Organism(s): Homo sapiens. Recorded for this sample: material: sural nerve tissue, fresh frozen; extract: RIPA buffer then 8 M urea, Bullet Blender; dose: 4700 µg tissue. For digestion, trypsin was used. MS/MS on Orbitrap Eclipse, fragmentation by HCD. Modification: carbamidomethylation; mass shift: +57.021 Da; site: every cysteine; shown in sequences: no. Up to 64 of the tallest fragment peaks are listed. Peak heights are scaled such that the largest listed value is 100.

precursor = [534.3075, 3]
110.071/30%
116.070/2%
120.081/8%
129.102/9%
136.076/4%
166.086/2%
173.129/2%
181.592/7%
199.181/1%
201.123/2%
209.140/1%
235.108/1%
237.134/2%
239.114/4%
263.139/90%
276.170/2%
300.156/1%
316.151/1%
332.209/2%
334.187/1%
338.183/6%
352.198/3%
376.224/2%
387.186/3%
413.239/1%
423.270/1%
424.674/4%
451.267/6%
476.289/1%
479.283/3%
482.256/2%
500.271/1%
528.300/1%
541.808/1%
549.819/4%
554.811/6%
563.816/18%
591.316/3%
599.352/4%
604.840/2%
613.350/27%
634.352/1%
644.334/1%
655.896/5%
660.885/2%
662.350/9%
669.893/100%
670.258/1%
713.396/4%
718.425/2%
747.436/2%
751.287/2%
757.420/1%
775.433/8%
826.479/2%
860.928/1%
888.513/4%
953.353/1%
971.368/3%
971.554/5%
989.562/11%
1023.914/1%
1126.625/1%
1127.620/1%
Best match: KFSLDALITHVLPF (high)
Molecular formula: C78H121N17O19 | Precursor mass error: -1.1 ppm | Share of listed intensity explained: 87% | Backbone bonds with an ion: 11 of 13 | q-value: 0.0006 | Order not shown by the fragments: K1-F2, S3-L4
Fragment annotation: 110.071 is immonium H | 120.081 is immonium F | 166.086 is y1 | 173.129 is SL-CO internal | 201.123 is SL internal | 209.140 is HV-CO internal | 235.108 is FS internal | 237.134 is HV internal | 239.114 is TH internal | 263.139 is y2 | 276.170 is b2 | 300.156 is LDA internal | 316.151 is SLD internal | 334.187 is ITH-H2O internal | 338.183 is THV internal | 352.198 is ITH internal | 376.224 is y3 | 387.186 is SLDA internal | 413.239 is LDAL internal | 451.267 is ITHV internal | 476.289 is b4 | 528.300 is parent-H2O+++ | 554.811 is b10-H2O++ | 563.816 is b10++ | 591.316 is b5 | 604.840 is b11-NH3++ | 613.350 is b11++ | 634.352 is a6 | 644.334 is b6-H2O | 660.885 is b12-H2O++ | 662.350 is b6 | 669.893 is b12++ | 713.396 is y6 | 718.425 is b13++ | 747.436 is a7 | 757.420 is b7-H2O | 775.433 is b7 | 826.479 is y7 | 888.513 is b8 | 971.554 is b9-H2O | 989.562 is b9 | 1126.625 is b10 | 1127.620 is b10 isotope